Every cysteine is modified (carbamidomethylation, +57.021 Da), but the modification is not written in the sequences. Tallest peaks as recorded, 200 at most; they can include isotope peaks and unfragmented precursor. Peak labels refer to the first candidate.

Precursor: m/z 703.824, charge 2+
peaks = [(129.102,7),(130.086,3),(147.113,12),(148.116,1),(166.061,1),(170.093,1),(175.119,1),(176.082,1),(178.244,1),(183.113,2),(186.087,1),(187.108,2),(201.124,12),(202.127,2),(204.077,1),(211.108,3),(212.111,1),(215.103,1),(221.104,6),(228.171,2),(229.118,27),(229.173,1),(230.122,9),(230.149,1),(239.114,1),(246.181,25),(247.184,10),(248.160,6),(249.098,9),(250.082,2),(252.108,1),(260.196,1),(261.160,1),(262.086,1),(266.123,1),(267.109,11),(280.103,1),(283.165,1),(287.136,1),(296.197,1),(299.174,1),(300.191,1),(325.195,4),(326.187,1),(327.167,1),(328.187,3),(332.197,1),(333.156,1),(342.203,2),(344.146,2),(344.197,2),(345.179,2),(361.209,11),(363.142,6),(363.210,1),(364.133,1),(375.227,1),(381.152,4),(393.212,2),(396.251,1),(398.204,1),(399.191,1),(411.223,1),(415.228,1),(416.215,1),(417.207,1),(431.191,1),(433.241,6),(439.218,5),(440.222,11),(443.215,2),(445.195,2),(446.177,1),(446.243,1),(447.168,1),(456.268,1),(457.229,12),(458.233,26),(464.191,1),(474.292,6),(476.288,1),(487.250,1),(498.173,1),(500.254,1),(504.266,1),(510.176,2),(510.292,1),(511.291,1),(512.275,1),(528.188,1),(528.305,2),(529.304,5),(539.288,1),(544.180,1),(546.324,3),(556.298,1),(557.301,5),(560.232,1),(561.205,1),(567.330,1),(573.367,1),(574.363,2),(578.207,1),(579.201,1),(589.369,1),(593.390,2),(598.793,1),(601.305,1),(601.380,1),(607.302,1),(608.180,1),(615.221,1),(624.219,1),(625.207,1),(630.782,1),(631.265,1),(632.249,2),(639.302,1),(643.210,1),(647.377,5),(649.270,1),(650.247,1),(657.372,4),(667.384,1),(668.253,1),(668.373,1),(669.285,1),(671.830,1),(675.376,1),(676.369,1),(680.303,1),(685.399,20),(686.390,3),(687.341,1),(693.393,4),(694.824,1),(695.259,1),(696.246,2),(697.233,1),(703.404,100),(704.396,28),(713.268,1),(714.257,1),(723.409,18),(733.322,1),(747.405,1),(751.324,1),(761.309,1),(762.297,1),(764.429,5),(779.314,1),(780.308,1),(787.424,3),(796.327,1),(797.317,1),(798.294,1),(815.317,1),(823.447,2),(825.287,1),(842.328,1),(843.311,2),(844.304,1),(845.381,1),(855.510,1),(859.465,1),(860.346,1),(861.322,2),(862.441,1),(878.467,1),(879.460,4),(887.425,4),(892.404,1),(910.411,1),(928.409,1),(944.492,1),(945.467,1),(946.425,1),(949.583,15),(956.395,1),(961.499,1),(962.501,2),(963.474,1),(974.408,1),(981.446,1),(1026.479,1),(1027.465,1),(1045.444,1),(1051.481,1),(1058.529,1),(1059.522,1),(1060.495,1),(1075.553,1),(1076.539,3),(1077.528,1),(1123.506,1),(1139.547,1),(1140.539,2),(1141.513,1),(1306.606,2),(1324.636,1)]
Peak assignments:
y1 +K 147.11
y2 +T 248.16
y4 +AN 433.24
y5 +L 546.32
y6 +F 693.39
y7 +A 764.43
y8 +N[+0.9840] 879.46
y10 +NM[+15.9949] 1140.54
y11 2+ +H 639.30
b2 +EH 267.11
b3 +N 381.15
b4 +M[+15.9949] 528.19
b5 +N[+0.9840] 643.21
b6 +A 714.26
b7 +F 861.32
b8 +L 974.41
b9 +A 1045.44
y1-H2O 129.10
y1-NH3 130.09
y2-H2O 230.15
y3-H2O 344.20
y3-NH3 345.18
y4-H2O 415.23
y4-NH3 416.22
y5-NH3 529.30
y6-H2O 675.38
y6-NH3 676.37
y7-NH3 747.41
y8-NH3 862.44
y9-CH4SO 962.50
y10-CH4SO 1076.54
y10-NH3 1123.51
y11-CH4SO 2+ 607.30
b2-H2O 249.10
b3-H2O 363.14
b4-CH4SO 464.19
b4-H2O 510.18
b5-H2O 625.21
b6-H2O 696.25
b6-NH3 697.23
b7-CH4SO 797.32
b7-H2O 843.31
b7-NH3 844.30
b8-CH4SO 910.41
b8-H2O 956.40
b9-CH4SO 981.45
a2 239.11
a5 615.22
prec-H2O 2+ 694.82
int ANT 287.14
int LAN 299.17
int AFL 332.20
int FLAN 446.24
y1 iso1 148.12
Top candidate: EHNM[+15.9949]N[+0.9840]AFLANTK
Assignment confidence: 0.99
Modifications: oxidation on M4 and deamidation on N5 | Formula: C59H91N17O21S | Theoretical neutral mass: 1405.6296 Da | Intensity explained: 21% | Backbone bonds with an ion: 11 of 11 | Residues the ladder does not order: none

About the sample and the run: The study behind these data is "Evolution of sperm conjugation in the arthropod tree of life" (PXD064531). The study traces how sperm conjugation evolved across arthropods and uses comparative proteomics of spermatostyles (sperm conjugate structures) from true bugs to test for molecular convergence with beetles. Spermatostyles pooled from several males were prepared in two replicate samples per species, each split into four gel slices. Recorded for this sample: organism: Cuerna striata; material: spermatostyles (pooled from several males); extract: SDS-PAGE gel slice, in-gel tryptic digest; fraction: gel slice 3. Digest: trypsin. Instrument: Orbitrap Fusion Lumos.